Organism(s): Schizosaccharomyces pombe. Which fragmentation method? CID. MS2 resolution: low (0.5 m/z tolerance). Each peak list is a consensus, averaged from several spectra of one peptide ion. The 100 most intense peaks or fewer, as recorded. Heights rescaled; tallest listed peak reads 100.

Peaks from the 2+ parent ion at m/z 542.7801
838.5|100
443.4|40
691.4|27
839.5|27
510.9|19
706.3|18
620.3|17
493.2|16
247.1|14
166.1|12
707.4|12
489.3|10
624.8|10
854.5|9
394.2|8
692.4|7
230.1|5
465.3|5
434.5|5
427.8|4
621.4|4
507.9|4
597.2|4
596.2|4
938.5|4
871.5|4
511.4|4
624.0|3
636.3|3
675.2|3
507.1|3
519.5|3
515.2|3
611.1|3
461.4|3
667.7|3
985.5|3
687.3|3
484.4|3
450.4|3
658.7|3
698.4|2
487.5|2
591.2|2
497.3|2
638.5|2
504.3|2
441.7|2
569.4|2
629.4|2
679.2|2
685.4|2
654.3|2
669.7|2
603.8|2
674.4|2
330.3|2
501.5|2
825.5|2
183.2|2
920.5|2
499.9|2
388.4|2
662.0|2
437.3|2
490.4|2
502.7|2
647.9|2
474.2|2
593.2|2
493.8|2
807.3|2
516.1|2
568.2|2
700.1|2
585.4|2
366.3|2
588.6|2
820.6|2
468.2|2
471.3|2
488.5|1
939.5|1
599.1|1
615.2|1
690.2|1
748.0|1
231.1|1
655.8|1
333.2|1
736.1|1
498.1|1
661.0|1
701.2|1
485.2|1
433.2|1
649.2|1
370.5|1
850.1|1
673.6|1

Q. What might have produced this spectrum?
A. VM(+15.99)FAMTQIK (99%)

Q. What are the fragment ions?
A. 838.5 y7; 691.4 y6; 839.5 y7 isotope; 620.3 y5; 493.2 y8++; 247.1 b2; 489.3 y4; 394.2 b3; 692.4 y6 isotope; 465.3 b4; 621.4 y5 isotope; 596.2 b5; 938.5 b8; 985.5 y8; 490.4 y4 isotope; 939.5 b8 isotope

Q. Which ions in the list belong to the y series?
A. y4, y5, y6, y7 and y8.